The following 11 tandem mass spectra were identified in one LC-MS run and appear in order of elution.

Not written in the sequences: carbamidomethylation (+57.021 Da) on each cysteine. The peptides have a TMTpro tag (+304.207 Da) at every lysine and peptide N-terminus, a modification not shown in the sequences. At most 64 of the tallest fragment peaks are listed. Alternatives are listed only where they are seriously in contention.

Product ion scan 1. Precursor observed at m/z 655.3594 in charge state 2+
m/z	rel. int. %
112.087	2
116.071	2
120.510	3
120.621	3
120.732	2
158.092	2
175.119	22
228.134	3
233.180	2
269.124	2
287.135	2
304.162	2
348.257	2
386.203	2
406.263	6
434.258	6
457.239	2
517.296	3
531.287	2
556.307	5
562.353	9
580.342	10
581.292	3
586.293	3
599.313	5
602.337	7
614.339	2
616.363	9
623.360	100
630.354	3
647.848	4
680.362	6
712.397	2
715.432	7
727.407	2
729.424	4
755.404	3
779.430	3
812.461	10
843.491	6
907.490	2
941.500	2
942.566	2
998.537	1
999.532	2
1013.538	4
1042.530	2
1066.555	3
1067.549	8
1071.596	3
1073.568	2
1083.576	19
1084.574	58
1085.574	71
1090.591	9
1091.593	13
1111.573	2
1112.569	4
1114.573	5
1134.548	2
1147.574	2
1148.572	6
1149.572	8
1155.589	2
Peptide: EM(+15.99)VVQVER
ID confidence: good
PTMs: oxidation on M2; Elemental formula: C49[13C]7H97N13[15N]2O18S; From protein: A-kinase anchor protein 12 (AKAP12, Q02952); Residues whose order the peaks leave open: none
Peak assignments: 112.087 is imm R-NH3, 158.092 is y1-NH3, 175.119 is y1, 287.135 is y2-NH3, 304.162 is y2, 386.203 is y3-NH3, 406.263 is a1, 434.258 is b1, 517.296 is b2-CH4SO, 531.287 is y4, 581.292 is b2, 616.363 is b3-CH4SO, 623.360 is precursor-CH4SO^2, 630.354 is y5, 680.362 is b3, 712.397 is y6-NH3, 715.432 is b4-CH4SO, 729.424 is y6, 779.430 is b4, 812.461 is y7-CH4SO, 843.491 is b5-CH4SO, 907.490 is b5, 1071.596 is b7-CH4SO

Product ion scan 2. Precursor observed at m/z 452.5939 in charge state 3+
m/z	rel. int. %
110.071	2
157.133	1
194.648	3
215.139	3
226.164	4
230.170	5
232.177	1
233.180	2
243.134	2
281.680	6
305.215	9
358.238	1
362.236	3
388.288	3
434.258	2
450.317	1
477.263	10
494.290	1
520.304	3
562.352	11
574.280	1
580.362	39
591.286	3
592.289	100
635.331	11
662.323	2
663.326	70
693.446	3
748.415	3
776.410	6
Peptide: GDDALEK
ID confidence: firm
PTMs: only the fixed ones; Elemental formula: C46[13C]14H100N10[15N]4O20; From protein: Phosphoserine aminotransferase (PSAT1, Q9Y617); Residues whose order the peaks leave open: none
Peak assignments: 215.139 is int(LE-CO), 226.164 is y1^2, 243.134 is int(LE), 281.680 is y2-H2O^2, 305.215 is tag ion, 362.236 is b1, 477.263 is b2, 562.352 is y2-H2O, 574.280 is b3-H2O, 580.362 is y2, 592.289 is b3, 635.331 is a4, 663.326 is b4, 693.446 is y3, 748.415 is a5, 776.410 is b5

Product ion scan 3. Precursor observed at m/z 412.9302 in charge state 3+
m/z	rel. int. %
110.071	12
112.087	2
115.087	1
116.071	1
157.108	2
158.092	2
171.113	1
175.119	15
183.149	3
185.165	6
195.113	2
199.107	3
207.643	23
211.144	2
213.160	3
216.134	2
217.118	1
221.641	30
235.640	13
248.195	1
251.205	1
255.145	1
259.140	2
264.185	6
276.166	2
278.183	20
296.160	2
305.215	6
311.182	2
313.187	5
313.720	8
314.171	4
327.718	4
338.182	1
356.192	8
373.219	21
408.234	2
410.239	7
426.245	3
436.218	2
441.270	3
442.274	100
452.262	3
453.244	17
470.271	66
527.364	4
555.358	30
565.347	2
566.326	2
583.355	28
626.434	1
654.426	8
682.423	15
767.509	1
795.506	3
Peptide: HLVLPPTR
ID confidence: firm
PTMs: only the fixed ones; Elemental formula: C51[13C]7H98N14[15N]2O13; From protein: 5'(3')-deoxyribonucleotidase, cytosolic type (NT5C, Q8TCD5); Residues whose order the peaks leave open: none
Peak assignments: 110.071 is imm H, 112.087 is imm R-NH3, 157.108 is y1-H2O, 158.092 is y1-NH3, 171.113 is int(PT-CO), 175.119 is y1, 183.149 is int(LP-CO), 185.165 is int(LV-CO), 195.113 is int(PP), 199.107 is int(PT), 211.144 is int(LP), 213.160 is int(LV), 221.641 is b1^2, 235.640 is y4^2, 259.140 is y2-NH3, 276.166 is y2, 278.183 is b2^2, 296.160 is int(PPT), 305.215 is tag ion, 327.718 is b3^2, 356.192 is y3-NH3, 373.219 is y3, 442.274 is b1, 452.262 is y4-H2O, 453.244 is y4-NH3, 470.271 is y4, 527.364 is a2, 555.358 is b2, 565.347 is y5-H2O, 566.326 is y5-NH3, 583.355 is y5, 626.434 is a3, 654.426 is b3, 682.423 is y6, 767.509 is b4, 795.506 is y7

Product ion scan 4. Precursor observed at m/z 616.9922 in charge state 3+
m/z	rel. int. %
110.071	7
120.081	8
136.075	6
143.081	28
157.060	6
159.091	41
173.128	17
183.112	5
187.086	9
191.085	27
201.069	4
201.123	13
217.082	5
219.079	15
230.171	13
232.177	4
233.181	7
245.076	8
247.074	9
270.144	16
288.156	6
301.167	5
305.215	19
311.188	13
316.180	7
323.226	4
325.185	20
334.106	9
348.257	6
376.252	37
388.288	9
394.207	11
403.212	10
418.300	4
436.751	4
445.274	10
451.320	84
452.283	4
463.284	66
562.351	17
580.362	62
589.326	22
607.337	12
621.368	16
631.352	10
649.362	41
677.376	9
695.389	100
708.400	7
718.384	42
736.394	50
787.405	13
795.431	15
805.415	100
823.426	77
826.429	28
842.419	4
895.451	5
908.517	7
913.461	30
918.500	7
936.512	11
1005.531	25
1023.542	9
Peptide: ASWSSLSMDEK
ID confidence: firm
PTMs: only the fixed ones; Elemental formula: C68[13C]14H131N15[15N]4O26S; From protein: Cytochrome c oxidase subunit 4 isoform 1, mitochondrial (COX4I1, P13073); Residues whose order the peaks leave open: none
Peak assignments: 159.091 is imm W, 173.128 is int(SL-CO), 183.112 is int(SL-H2O), 191.085 is int(SM-CO), 201.069 is int(SM-H2O), 201.123 is int(SL), 217.082 is int(DE-CO), 219.079 is int(SM), 245.076 is int(DE), 247.074 is int(MD), 270.144 is int(SSL-H2O), 288.156 is int(SSL), 305.215 is tag ion, 334.106 is int(SMD), 348.257 is a1, 376.252 is b1, 445.274 is b2-H2O, 451.320 is y1, 463.284 is b2, 562.351 is y2-H2O, 580.362 is y2, 621.368 is a3, 631.352 is b3-H2O, 649.362 is b3, 677.376 is y3-H2O, 695.389 is y3, 708.400 is a4, 718.384 is b4-H2O, 736.394 is b4, 795.431 is a5, 805.415 is b5-H2O, 823.426 is b5, 826.429 is y4, 895.451 is y5-H2O, 908.517 is a6, 913.461 is y5, 918.500 is b6-H2O, 936.512 is b6, 1005.531 is b7-H2O, 1023.542 is b7

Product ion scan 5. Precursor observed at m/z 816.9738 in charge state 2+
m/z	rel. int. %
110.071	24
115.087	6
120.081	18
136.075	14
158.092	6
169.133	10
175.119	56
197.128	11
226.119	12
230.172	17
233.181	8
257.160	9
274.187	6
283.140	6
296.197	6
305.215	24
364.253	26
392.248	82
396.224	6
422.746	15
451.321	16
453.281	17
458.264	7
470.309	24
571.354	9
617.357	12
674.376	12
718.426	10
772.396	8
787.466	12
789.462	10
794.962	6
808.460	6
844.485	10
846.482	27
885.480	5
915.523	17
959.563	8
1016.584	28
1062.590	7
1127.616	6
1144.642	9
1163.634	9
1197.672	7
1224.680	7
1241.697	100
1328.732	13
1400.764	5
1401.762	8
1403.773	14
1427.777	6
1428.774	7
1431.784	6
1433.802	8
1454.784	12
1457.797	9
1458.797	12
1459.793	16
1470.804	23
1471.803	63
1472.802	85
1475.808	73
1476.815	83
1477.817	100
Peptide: SPQGLGAFTPVVR
ID confidence: firm
PTMs: only the fixed ones; Elemental formula: C68[13C]7H122N18[15N]2O20; From protein: Receptor-type tyrosine-protein phosphatase S (PTPRS, Q13332); Residues whose order the peaks leave open: P10-V11
Peak assignments: 120.081 is imm F, 158.092 is y1-NH3, 169.133 is int(PV-CO), 175.119 is y1, 197.128 is int(PV), 226.119 is int(PQ), 257.160 is y2-NH3, 274.187 is y2, 283.140 is int(PQG), 296.197 is int(PVV), 305.215 is tag ion, 364.253 is a1, 392.248 is b1, 396.224 is int(PQGL), 453.281 is y4-NH3, 470.309 is y4, 571.354 is y5, 617.357 is b3, 674.376 is b4, 718.426 is y6, 787.466 is b5, 789.462 is y7, 808.460 is precursor-NH3^2, 844.485 is b6, 846.482 is y8, 915.523 is b7, 959.563 is y9, 1016.584 is y10, 1062.590 is b8, 1127.616 is y11-NH3, 1144.642 is y11, 1163.634 is b9, 1224.680 is y12-NH3, 1241.697 is y12

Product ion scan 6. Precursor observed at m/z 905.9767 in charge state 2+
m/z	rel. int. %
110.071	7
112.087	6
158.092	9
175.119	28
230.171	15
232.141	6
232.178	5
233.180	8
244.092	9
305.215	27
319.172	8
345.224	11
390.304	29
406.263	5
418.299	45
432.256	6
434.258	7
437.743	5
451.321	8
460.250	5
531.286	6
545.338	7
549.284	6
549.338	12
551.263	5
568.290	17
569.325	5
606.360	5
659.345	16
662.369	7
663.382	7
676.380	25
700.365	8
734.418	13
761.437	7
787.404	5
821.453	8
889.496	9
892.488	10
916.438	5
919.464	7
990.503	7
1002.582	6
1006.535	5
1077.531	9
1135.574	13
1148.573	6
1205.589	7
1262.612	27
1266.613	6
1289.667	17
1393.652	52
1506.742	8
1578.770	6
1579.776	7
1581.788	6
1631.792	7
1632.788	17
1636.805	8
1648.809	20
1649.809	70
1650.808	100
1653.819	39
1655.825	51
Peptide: IMGGASANEMLLSGR
ID confidence: firm
PTMs: only the fixed ones; Elemental formula: C69[13C]7H132N20[15N]2O24S2; From protein: Chromodomain Y-like protein (CDYL, Q9Y232); Residues whose order the peaks leave open: none
Peak assignments: 112.087 is imm R-NH3, 158.092 is y1-NH3, 175.119 is y1, 232.141 is y2, 244.092 is int(NE), 305.215 is tag ion, 319.172 is y3, 390.304 is a1, 418.299 is b1, 432.256 is y4, 545.338 is y5, 549.338 is b2, 606.360 is b3, 663.382 is b4, 676.380 is y6, 734.418 is b5, 821.453 is b6, 892.488 is b7, 919.464 is y8, 990.503 is y9, 1006.535 is b8, 1077.531 is y10, 1135.574 is b9, 1148.573 is y11, 1205.589 is y12, 1262.612 is y13, 1266.613 is b10, 1393.652 is y14

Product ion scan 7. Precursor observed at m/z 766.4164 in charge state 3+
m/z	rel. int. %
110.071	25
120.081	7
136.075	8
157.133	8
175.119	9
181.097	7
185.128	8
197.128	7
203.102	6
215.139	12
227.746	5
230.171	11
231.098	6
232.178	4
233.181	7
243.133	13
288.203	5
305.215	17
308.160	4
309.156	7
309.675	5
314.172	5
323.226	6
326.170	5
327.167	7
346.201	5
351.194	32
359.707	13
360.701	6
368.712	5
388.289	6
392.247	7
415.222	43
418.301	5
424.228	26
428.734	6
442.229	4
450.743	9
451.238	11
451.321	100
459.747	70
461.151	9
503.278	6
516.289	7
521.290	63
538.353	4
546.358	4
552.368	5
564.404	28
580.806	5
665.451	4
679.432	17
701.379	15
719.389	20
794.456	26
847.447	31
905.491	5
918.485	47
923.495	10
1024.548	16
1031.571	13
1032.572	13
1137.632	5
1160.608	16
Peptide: SEPTQALELTEDDIK
ID confidence: firm
PTMs: only the fixed ones; Elemental formula: C87[13C]14H167N19[15N]4O36; From protein: Thioredoxin-like protein 1 (TXNL1, O43396); Residues whose order the peaks leave open: P3-T4
Peak assignments: 157.133 is int(AL-CO), 185.128 is int(AL), 197.128 is int(LT-H2O), 203.102 is int(TE-CO), 215.139 is int(LT), 231.098 is int(TE), 243.133 is int(LE), 305.215 is tag ion, 309.156 is int(PTQ-H2O), 314.172 is int(ALE), 327.167 is int(PTQ), 392.247 is b1, 442.229 is int(QALE), 451.321 is y1, 461.151 is int(TEDD), 503.278 is b2-H2O, 521.290 is b2, 564.404 is y2, 679.432 is y3, 701.379 is b4-H2O, 719.389 is b4, 794.456 is y4, 847.447 is b5, 905.491 is y5-H2O, 918.485 is b6, 923.495 is y5, 1024.548 is y6, 1031.571 is b7, 1032.572 is b7 iso1, 1137.632 is y7, 1160.608 is b8

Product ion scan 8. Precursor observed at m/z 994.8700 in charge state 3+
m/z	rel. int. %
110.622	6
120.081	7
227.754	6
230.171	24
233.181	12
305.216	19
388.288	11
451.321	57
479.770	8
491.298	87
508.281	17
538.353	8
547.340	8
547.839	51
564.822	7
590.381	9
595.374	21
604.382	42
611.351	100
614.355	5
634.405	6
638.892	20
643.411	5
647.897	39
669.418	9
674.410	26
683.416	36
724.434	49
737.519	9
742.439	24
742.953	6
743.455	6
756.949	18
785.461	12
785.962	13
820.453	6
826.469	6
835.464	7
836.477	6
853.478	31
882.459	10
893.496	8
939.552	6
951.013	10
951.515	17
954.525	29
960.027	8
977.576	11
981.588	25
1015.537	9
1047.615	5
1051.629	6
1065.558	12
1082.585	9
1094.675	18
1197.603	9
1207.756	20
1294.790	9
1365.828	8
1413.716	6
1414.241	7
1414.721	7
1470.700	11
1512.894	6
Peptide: KEDLISAFGTDDQTEICK
ID confidence: firm
PTMs: only the fixed ones; Elemental formula: C111[13C]21H215N25[15N]6O43S; From protein: Ribosome maturation protein SBDS (SBDS, Q9Y3A5); Residues whose order the peaks leave open: E2-D3, T10-D11
Peak assignments: 120.081 is imm F, 305.216 is tag ion, 451.321 is y1, 491.298 is b3^2, 547.839 is b4^2, 595.374 is b5-H2O^2, 604.382 is b5^2, 611.351 is y2, 638.892 is b6-H2O^2, 647.897 is b6^2, 674.410 is b7-H2O^2, 683.416 is b7^2, 724.434 is y3, 737.519 is b1, 756.949 is b8^2, 785.461 is b9^2, 785.962 is b9^2 iso1, 835.464 is y4-H2O, 853.478 is y4, 893.496 is b11^2, 951.013 is b12^2, 951.515 is b12^2 iso1, 954.525 is y5, 981.588 is b3, 1065.558 is b14^2, 1082.585 is y6, 1094.675 is b4, 1197.603 is y7, 1207.756 is b5, 1294.790 is b6, 1365.828 is b7, 1470.700 is y10, 1512.894 is b8

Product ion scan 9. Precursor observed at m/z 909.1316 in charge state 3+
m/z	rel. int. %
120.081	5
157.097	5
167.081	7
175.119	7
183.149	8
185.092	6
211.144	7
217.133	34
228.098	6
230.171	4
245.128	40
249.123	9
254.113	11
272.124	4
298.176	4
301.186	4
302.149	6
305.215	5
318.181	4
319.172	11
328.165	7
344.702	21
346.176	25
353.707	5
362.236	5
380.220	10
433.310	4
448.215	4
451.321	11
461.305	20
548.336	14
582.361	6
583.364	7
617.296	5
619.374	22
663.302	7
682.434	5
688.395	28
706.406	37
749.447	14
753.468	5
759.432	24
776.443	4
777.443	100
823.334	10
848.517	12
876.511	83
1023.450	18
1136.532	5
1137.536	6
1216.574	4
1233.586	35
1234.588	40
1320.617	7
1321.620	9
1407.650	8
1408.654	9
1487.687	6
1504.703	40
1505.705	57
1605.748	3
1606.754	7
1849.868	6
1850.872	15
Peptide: GVSASAVPFTPSSPLLSCSQEGSR
ID confidence: firm
PTMs: only the fixed ones; Elemental formula: C110[13C]7H190N30[15N]2O40S; From protein: ARF GTPase-activating protein GIT1 (GIT1, Q9Y2X7); Residues whose order the peaks leave open: P8-F9, L16-S17, S19-Q20, G22-S23
Peak assignments: 120.081 is imm F, 157.097 is int(PS-CO), 167.081 is int(PS-H2O), 175.119 is y1, 183.149 is int(PL-CO), 185.092 is int(PS), 211.144 is int(PL), 217.133 is int(PF-CO), 245.128 is int(PF), 249.123 is int(FT), 254.113 is int(PSS-H2O), 272.124 is int(PSS), 298.176 is int(SPL), 302.149 is y3-NH3, 305.215 is tag ion, 319.172 is y3, 328.165 is int(PFT-H2O), 346.176 is int(PFT), 362.236 is b1, 433.310 is a2, 448.215 is y4, 461.305 is b2, 548.336 is b3, 617.296 is y11^2, 619.374 is b4, 663.302 is y6, 688.395 is b5-H2O, 706.406 is b5, 749.447 is a6, 759.432 is b6-H2O, 777.443 is b6, 823.334 is y7, 848.517 is a7, 876.511 is b7, 1023.450 is y9, 1136.532 is y10, 1137.536 is y10 iso1, 1233.586 is y11, 1234.588 is y11 iso1, 1320.617 is y12, 1321.620 is y12 iso1, 1407.650 is y13, 1408.654 is y13 iso1, 1487.687 is y14-NH3, 1504.703 is y14, 1505.705 is y14 iso1, 1605.748 is y15, 1606.754 is y15 iso1, 1849.868 is y17

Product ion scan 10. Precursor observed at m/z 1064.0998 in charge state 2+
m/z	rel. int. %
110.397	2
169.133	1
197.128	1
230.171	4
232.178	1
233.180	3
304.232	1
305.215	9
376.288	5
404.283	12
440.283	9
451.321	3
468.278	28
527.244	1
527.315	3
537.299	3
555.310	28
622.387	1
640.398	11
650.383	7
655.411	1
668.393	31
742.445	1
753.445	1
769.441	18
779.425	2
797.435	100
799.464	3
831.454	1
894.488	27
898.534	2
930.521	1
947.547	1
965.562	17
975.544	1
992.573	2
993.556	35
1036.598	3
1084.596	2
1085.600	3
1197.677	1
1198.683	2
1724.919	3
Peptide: VPSENVLGEVGSGFK
ID confidence: good
PTMs: only the fixed ones; Elemental formula: C83[13C]14H157N19[15N]4O29; From protein: Very long-chain specific acyl-CoA dehydrogenase, mitochondrial (ACADVL, P49748); Residues whose order the peaks leave open: P2-N5, G8-E9, G13-F14
Peak assignments: 305.215 is tag ion, 376.288 is a1, 404.283 is b1, 451.321 is y1, 655.411 is y3, 742.445 is y4, 799.464 is y5, 831.454 is b5, 898.534 is y6, 930.521 is b6, 1084.596 is y8, 1085.600 is y8 iso1, 1197.677 is y9

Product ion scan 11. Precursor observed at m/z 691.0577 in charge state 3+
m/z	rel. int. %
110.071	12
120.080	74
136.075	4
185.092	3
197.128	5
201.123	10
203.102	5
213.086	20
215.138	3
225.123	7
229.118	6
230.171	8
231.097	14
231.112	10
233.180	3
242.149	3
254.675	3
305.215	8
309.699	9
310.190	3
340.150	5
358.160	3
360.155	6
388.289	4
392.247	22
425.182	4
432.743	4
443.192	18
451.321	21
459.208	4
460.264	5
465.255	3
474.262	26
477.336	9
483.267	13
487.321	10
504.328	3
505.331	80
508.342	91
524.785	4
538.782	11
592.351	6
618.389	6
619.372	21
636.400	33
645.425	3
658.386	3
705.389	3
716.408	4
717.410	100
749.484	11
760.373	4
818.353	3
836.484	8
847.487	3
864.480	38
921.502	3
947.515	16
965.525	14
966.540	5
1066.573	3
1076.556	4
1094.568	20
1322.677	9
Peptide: SLPDFTELDLQGK
ID confidence: firm
PTMs: only the fixed ones; Elemental formula: C81[13C]14H153N17[15N]4O29; From protein: MHC class II regulatory factor RFX1 (RFX1, P22670); Residues whose order the peaks leave open: P3-D4, L8-D9
Peak assignments: 120.080 is imm F, 185.092 is int(PD-CO), 201.123 is int(LD-CO), 203.102 is int(TE-CO), 213.086 is int(PD), 229.118 is int(LD), 231.097 is int(TE), 242.149 is int(LQ), 254.675 is y2^2, 305.215 is tag ion, 310.190 is y3-NH3^2, 340.150 is int(ELD-H2O), 358.160 is int(ELD), 360.155 is int(PDF), 392.247 is b1, 451.321 is y1, 459.208 is int(TELD), 477.336 is a2, 487.321 is b2-H2O, 505.331 is b2, 508.342 is y2, 618.389 is y3-H2O, 619.372 is y3-NH3, 636.400 is y3, 717.410 is b4, 749.484 is y4, 836.484 is a5, 847.487 is y5-NH3, 864.480 is b5, 947.515 is b6-H2O, 965.525 is b6, 1066.573 is a7, 1076.556 is b7-H2O, 1094.568 is b7, 1322.677 is b9

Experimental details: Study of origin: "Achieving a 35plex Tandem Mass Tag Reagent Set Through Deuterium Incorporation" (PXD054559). Taxon: Homo sapiens. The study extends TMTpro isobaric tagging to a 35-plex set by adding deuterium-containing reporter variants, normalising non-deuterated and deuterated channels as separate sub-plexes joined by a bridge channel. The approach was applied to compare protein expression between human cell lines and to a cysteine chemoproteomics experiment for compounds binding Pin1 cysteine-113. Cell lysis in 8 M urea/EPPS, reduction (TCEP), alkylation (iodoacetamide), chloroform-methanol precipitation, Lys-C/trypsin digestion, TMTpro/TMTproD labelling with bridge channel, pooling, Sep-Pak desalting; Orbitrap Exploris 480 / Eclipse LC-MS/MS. Sample details: material: cells. The proteins underwent trypsin digestion. Precursor fragmentation: HCD.